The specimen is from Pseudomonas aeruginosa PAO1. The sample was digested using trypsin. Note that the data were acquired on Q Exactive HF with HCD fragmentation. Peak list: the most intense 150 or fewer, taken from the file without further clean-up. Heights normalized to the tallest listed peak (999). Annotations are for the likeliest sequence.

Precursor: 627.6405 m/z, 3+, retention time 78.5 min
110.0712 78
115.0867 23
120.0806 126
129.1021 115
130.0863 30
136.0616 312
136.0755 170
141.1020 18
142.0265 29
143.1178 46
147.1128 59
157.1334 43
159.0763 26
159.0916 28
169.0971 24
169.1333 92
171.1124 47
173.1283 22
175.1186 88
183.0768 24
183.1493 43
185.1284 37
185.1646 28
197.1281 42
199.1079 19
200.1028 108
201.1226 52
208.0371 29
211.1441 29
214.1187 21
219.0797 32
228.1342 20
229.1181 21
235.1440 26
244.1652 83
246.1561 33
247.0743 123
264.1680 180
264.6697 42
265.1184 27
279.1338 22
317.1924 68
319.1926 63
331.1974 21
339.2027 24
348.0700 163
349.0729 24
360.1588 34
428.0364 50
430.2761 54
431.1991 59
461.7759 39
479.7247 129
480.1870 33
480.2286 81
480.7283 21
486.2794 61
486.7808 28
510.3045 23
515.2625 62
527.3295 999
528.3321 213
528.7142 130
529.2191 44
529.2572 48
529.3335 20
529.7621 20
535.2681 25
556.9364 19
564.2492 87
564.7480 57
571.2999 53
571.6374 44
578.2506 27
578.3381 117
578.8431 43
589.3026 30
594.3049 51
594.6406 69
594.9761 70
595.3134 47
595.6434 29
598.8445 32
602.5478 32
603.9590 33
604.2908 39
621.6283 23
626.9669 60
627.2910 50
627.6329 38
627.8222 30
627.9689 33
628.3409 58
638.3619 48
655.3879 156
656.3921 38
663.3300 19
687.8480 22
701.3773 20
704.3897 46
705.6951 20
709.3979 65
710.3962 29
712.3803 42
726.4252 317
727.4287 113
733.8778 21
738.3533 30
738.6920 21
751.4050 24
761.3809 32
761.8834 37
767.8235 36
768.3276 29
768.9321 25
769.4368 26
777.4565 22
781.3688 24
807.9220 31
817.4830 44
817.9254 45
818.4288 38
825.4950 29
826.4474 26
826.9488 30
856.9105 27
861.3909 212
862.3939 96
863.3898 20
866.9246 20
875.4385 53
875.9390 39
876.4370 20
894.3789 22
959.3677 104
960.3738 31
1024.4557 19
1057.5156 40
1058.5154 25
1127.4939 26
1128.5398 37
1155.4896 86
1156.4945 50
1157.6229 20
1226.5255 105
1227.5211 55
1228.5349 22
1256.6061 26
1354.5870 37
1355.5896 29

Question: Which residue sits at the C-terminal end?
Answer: Residue: arginine (R).

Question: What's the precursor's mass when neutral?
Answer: By the relation M = (m/z − 1.00728) × 3, M is 1879.900 Da.

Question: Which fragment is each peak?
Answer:
| m/z | ion |
|---|---|
| 120.0806 | imm. F |
| 143.1178 | internal VA-CO |
| 157.1334 | internal LA-CO |
| 169.1333 | internal PV-CO |
| 171.1124 | internal VA |
| 175.1186 | y1 |
| 183.1493 | internal PL-CO |
| 185.1284 | internal LA |
| 197.1281 | internal PV |
| 200.1028 | internal AQ |
| 201.1226 | internal DL-CO |
| 211.1441 | internal PL |
| 219.0797 | a2 |
| 229.1181 | internal DL |
| 246.1561 | y2 |
| 247.0743 | b2 |
| 264.1680 | y5^2+ |
| 264.6697 | y5^2+ isotope |
| 317.1924 | y3 |
| 339.2027 | internal QPL |
| 360.1588 | b3 |
| 430.2761 | y4 |
| 431.1991 | b7-H3PO4^2+ |
| 461.7759 | y9^2+ |
| 479.7247 | b8-H3PO4^2+ |
| 480.1870 | b7^2+ |
| 480.2286 | b8-H3PO4^2+ isotope |
| 480.7283 | b8-H3PO4^2+ 2nd isotope |
| 510.3045 | y5-NH3 |
| 527.3295 | y5 |
| 528.3321 | y5 isotope |
| 528.7142 | b8^2+ |
| 529.2191 | b8^2+ isotope |
| 529.2572 | b9-H3PO4^2+ |
| 529.7621 | b9-H3PO4^2+ isotope |
| 578.2506 | b9^2+ |
| 638.3619 | y6-NH3 |
| 655.3879 | y6 |
| 656.3921 | y6 isotope |
| 663.3300 | b5 |
| 687.8480 | y12^2+ |
| 709.3979 | y7-NH3 |
| 710.3962 | y7-NH3 isotope |
| 726.4252 | y7 |
| 727.4287 | y7 isotope |
| 733.8778 | b13-H3PO4^2+ |
| 761.3809 | y13^2+ |
| 761.8834 | y13^2+ isotope |
| 768.9321 | y14-H3PO4^2+ |
| 769.4368 | y14-H3PO4^2+ isotope |
| 817.9254 | y14^2+ |
| 818.4288 | y14^2+ isotope |
| 825.4950 | y8 |
| 826.4474 | y15-H3PO4^2+ |
| 826.9488 | y15-H3PO4^2+ isotope |
| 861.3909 | b7-H3PO4 |
| 862.3939 | b7-H3PO4 isotope |
| 863.3898 | b7-H3PO4 2nd isotope |
| 866.9246 | y15-NH3^2+ |
| 875.4385 | y15^2+ |
| 875.9390 | y15^2+ isotope |
| 876.4370 | y15^2+ 2nd isotope |
| 959.3677 | b7 |
| 960.3738 | b7 isotope |
| 1057.5156 | b9-H3PO4 |
| 1058.5154 | b9-H3PO4 isotope |
| 1127.4939 | a9 |
| 1128.5398 | b10-H3PO4 |
| 1155.4896 | b9 |
| 1156.4945 | b9 isotope |
| 1226.5255 | b10 |
| 1227.5211 | b10 isotope |
| 1228.5349 | b10 2nd isotope |
| 1256.6061 | b11-H3PO4 |
| 1354.5870 | b11 |
| 1355.5896 | b11 isotope |

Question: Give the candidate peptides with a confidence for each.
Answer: MDLFRS(ph)EPVAQPLAAR
ID confidence: very high, 99%

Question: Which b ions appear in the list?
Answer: b2, b3, b5, b7, b8, b9, b10 and b11.